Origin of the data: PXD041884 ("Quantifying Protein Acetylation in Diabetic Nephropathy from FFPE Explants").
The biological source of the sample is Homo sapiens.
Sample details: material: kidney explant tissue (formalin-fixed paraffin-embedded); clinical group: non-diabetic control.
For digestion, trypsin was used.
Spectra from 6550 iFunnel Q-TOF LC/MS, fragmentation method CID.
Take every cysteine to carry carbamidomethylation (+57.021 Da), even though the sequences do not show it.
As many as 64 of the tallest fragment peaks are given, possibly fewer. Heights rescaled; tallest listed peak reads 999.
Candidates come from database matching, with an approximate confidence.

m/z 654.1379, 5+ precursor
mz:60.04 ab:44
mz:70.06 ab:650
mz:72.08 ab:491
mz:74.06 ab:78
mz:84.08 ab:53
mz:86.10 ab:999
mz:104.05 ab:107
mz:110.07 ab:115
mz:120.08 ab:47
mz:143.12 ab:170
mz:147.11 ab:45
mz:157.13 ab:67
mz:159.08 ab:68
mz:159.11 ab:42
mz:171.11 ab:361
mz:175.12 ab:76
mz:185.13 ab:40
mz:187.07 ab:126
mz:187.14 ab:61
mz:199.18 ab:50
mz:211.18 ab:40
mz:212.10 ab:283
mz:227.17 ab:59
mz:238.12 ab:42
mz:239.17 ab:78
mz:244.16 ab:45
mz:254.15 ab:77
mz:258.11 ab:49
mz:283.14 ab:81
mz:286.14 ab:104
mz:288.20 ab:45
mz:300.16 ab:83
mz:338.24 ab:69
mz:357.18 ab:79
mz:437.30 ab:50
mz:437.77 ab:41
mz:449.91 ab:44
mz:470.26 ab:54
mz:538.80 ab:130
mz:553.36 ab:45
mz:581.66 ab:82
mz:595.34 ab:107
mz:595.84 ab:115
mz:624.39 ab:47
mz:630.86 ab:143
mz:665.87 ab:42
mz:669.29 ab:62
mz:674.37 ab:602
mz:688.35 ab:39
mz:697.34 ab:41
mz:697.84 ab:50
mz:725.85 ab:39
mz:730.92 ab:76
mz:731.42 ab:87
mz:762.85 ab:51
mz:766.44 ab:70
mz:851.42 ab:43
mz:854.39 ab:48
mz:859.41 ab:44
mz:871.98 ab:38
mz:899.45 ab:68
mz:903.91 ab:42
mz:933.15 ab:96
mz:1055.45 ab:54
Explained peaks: 175.12 = y1 | 288.20 = y2 | 553.36 = y4 | 624.39 = y5 | 437.77 = y7++ | 538.80 = y9++ | 595.34 = y10++ | 630.86 = y11++ | 674.37 = y12++ | 449.91 = y12+++ | 730.92 = y13++ | 766.44 = y14++ | 871.98 = y16++ | 581.66 = y16+++ | 899.45 = y25+++ | 933.15 = y26+++ | 171.11 = b2 | 286.14 = b3 | 357.18 = b4 | 470.26 = b5 | 697.34 = b14++ | 762.85 = b15++ | 903.91 = b18++ | 665.87 = y12-NH3++ | 859.41 = b17-H2O++ | 143.12 = a2 | 157.13 = internal AL-CO | 159.08 = internal SA | 185.13 = internal AL | 187.07 = internal AD | 212.10 = internal PN | 258.11 = internal ADA | 283.14 = internal PNA | 300.16 = internal DAL | 60.04 = imm(S) | 70.06 = imm(P) | 72.08 = imm(V) | 74.06 = imm(T) | 84.08 = imm(K-NH3) | 86.10 = imm(L/I) | 104.05 = imm(M) | 110.07 = imm(H) | 595.84 = y10++ iso1 | 697.84 = b14++ iso1 | 731.42 = y13++ iso1
Rank 1: VADALTN[Deamidated]AVAHVDDMPNALSALSDLHAHKLR
P(correct): 75%
Other candidates: VADALTNAVAHVDDMPN[Deamidated]ALSALSDLHAHKLR (confidence 5%)